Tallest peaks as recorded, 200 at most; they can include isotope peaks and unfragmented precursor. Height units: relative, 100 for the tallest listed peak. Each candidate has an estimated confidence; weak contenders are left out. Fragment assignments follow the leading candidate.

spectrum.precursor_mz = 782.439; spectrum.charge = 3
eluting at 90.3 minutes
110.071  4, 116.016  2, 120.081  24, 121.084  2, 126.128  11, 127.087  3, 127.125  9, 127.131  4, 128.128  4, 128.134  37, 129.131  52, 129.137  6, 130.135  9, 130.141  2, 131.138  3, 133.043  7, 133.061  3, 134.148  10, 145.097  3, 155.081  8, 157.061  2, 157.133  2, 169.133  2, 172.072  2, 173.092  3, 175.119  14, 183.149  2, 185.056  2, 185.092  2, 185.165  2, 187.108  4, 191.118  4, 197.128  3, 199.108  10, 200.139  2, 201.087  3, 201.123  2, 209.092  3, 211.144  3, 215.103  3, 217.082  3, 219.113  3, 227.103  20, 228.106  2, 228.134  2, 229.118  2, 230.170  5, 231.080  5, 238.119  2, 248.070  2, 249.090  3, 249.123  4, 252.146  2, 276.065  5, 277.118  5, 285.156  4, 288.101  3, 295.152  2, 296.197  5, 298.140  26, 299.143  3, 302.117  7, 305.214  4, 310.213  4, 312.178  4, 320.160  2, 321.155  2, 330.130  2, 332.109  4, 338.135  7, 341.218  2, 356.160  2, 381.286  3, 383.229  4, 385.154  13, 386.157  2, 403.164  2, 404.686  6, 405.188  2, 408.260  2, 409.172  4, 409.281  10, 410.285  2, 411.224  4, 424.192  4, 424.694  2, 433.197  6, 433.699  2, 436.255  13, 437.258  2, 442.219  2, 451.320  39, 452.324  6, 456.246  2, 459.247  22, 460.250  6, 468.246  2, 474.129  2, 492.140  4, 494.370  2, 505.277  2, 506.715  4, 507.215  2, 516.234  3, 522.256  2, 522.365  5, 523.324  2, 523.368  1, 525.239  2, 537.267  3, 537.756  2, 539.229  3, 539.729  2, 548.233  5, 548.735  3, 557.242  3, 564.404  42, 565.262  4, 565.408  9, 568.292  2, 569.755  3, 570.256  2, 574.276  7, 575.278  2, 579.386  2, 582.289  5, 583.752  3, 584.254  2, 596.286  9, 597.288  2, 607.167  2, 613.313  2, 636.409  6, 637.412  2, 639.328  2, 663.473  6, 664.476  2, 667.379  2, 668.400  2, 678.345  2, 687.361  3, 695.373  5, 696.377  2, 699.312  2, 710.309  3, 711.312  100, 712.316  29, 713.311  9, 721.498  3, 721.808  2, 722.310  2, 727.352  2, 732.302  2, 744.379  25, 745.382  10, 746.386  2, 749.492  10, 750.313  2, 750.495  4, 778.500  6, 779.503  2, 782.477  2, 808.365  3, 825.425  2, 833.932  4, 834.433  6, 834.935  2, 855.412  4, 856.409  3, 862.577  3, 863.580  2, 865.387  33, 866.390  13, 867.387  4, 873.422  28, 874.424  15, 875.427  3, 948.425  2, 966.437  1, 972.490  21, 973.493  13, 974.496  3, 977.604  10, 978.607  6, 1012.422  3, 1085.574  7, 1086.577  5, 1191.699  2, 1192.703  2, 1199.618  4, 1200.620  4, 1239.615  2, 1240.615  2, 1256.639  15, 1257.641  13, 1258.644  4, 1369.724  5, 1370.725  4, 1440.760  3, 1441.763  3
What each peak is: y1 +K[TMTpro] (451.32); y2 +I (564.40); y3 +V (663.47); y4 +D (778.50); b2 +LP (211.14); b3 +V (310.21); b4 +V (409.28); b5 +I (522.37); b6 +G (579.39); b7 +G (636.41); b8 +L (749.49); b9 +L (862.58); b10 +D (977.60); b12 +VD (1191.70); a2 (183.15); a4 (381.29); a5 (494.37); a8 (721.50); imm(C(cam)) (133.04); cleaved tag (305.21); reporter ion (126.13); reporter ion (127.13); reporter ion (127.13); reporter ion (128.13); reporter ion (128.13); reporter ion (129.13); reporter ion (129.14); reporter ion (130.14); reporter ion (130.14); reporter ion (131.14); reporter ion (134.15); b4 isotope (410.29); y1 isotope (452.32); b5 isotope (523.37); y2 isotope (565.41); b7 isotope (637.41); y3 isotope (664.48); b8 isotope (750.50); y4 isotope (779.50); b9 isotope (863.58); b10 isotope (978.61); b12 isotope (1192.70)
Peptide candidates: {"LPVVIGGLLDVDC[Carbamidomethyl]SEDVIK[TMTpro]": "99%"}
Modified residues: carbamidomethylation on C13 and a TMTpro tag on K19
Molecular formula: C98[13C]7H178N22[15N]2O33S
Monoisotopic mass: 2344.2884 Da
Matched intensity: 29%
Bonds covered: 14 of 18
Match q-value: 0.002
Measured neutral mass: 2344.295 Da

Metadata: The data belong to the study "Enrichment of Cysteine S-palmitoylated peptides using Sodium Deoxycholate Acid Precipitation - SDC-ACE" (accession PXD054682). Species listed for the study: Acyrthosiphon pisum and Mus musculus. Sample details: material: tissue membrane protein fraction (pooled TMT mix of six tissues); tmt channels: kidney, heart, brain, liver, brown adipose tissue, white adipose tissue (2 replicates each), tissue mixture; extract: SDC-ACE enriched de-palmitoylated peptides; method: TMTpro labelling, high pH RP fractionation, Orbitrap Exploris 480, HCD; fraction: high pH fraction 05. The proteins were cleaved with trypsin. Fragmentation technique: HCD.